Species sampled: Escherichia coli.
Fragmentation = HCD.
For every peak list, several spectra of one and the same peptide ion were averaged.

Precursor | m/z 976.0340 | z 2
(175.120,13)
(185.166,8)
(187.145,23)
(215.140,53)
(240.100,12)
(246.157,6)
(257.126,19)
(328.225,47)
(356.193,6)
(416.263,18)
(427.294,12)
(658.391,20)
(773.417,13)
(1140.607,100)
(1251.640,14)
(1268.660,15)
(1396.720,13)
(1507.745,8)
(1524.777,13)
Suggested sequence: TLLVQQQPNGVDLEGLAR
Posterior probability: 99%
Alternative assignments: none close
Mods: none; Calculated monoisotopic mass: 1950.0534 Da; Cleavages seen: 11 of 17; From protein: tRNA 2-selenouridine synthase (selU, P33667); Order not shown by the fragments: T1-L2, P8-V11, L13-E14, G15-L16
Fragment matches: 175.120 (y1), 246.157 (y2), 416.263 (y4), 658.391 (y6), 773.417 (y7), 1140.607 (y11), 1268.660 (y12), 1396.720 (y13), 1524.777 (y14), 215.140 (b2), 328.225 (b3), 427.294 (b4), 1251.640 (y12-NH3), 1507.745 (y14-NH3), 187.145 (a2), 257.126 (int. QQ), 356.193 (int. VQQ)